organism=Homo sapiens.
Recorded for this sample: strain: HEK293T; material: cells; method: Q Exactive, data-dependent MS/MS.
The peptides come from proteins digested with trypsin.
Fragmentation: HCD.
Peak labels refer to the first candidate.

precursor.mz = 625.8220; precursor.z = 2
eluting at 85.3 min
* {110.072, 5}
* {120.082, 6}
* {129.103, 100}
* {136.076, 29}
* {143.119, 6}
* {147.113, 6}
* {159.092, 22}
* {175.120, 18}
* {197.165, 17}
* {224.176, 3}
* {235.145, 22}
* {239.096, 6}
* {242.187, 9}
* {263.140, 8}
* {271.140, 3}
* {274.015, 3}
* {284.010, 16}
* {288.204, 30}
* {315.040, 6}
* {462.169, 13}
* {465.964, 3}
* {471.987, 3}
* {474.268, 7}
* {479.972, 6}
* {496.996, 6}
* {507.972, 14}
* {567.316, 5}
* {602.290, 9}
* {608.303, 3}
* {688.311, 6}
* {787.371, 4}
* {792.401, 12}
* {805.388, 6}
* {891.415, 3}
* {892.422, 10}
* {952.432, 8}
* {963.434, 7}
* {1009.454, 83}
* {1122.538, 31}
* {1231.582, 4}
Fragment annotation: y(1) at 175.120 | y(2) at 288.204 | y(4) at 474.268 | y(7) at 792.401 | y(8) at 952.432 | y(9) at 1009.454 | y(10) at 1122.538 | b(2) at 242.187 | b(9) at 963.434 | b(2)-H2O at 224.176 | immonium F at 120.082
Potential peptides:
1. KIGC(cam)GNFGELR: 99%
Modified residues: carbamidomethylation on C4 | Molecular formula: C53H87N17O16S | Calculated monoisotopic mass: 1249.6237 Da | Mass error: +4.6 ppm | Intensity explained: 38% | Cleavages seen: 7 of 10 | Measured neutral mass: 1249.629 Da